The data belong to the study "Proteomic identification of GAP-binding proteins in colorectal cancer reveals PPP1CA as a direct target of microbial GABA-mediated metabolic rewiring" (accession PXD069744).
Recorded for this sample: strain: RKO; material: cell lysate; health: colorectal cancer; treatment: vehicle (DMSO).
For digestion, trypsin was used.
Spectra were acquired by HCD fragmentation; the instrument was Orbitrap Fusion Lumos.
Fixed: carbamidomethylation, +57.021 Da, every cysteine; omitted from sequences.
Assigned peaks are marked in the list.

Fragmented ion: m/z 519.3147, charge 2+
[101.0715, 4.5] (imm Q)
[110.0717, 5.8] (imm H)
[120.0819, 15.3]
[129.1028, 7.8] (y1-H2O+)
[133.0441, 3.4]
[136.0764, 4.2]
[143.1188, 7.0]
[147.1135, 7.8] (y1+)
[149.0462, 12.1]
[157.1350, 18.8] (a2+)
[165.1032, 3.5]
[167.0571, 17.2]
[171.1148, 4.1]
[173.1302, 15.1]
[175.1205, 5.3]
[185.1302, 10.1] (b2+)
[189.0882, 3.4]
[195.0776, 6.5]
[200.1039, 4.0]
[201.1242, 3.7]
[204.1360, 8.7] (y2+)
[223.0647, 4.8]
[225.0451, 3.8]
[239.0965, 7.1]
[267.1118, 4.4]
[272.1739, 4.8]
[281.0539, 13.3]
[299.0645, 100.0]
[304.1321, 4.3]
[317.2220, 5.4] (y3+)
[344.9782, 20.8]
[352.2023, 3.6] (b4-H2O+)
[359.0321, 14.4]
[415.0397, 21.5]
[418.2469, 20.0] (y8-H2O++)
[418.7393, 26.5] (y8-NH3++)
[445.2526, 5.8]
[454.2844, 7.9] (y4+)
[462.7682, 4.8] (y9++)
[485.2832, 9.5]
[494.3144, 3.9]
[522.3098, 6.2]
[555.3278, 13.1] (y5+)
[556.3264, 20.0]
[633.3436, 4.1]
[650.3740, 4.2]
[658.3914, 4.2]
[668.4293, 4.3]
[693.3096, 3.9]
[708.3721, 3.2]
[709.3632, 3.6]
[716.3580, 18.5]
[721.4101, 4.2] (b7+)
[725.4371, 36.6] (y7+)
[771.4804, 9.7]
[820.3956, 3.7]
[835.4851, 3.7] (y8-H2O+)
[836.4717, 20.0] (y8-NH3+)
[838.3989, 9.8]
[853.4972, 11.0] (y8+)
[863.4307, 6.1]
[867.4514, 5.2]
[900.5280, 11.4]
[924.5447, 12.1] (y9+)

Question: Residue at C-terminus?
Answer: Lysine, i.e. K.

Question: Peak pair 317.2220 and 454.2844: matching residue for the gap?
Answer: A difference of 137.0624 is observed; it matches histidine (H), residue mass 137.0589.

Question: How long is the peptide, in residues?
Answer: Length: 10 residues.

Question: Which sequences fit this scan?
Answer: LAQGLTHLGK (prob. 99%)

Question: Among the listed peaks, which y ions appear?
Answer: y1, y2, y3, y4, y5, y7, y8 and y9.